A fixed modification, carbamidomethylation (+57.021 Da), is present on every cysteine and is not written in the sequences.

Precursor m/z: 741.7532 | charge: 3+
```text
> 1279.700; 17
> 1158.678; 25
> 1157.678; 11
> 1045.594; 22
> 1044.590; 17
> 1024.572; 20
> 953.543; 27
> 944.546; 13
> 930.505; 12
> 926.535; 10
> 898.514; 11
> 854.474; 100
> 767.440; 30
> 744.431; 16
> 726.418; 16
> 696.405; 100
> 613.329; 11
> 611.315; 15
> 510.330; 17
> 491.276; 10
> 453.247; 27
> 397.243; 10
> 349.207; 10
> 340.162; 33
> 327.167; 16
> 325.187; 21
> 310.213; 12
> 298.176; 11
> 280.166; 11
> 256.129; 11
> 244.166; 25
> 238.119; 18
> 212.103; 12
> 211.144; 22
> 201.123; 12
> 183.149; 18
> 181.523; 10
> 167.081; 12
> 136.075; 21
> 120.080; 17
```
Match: LSPLVSFSLPSAAVSAPNQLPK
How sure: almost certain
Not ruled out: n/a
Modified residues: none
Share of listed intensity explained: 75%
Cleavages seen: 11 of 21
From protein: Uncharacterized protein (TGME49_295650, A0A125YFC5)
Location: 364-385
Neutral mass: 2222.238 Da
Residues whose order the peaks leave open: L1-S2, L4-V5, S6-F7, S8-L9, P10-A12, P17-L20, P21-K22
Matched peaks: 120.080 Imm-F, 183.149 int(PL-28), 201.123 b2, 211.144 int(PL), 212.103 int(PN), 238.119 int(PSA-18), 244.166 y2, 256.129 int(PSA), 280.166 b3-18, 298.176 b3, 310.213 int(PLV), 327.167 int(PSAA), 340.162 int(PNQ), 397.243 int(SPLV), 453.247 int(PNQL), 510.330 b5, 696.405 y6, 726.418 b7-18, 744.431 b7, 767.440 y7, 854.474 y8, 926.535 b9-18, 944.546 b9, 953.543 y9, 1024.572 y10, 1279.700 y13

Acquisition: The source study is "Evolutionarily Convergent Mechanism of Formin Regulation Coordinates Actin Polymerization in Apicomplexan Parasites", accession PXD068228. Sample species: Toxoplasma gondii ME49. Conditions of this sample: strain: ME49; extract: in-gel tryptic digest. The peptides result from digestion with trypsin. The instrument used was Orbitrap Eclipse.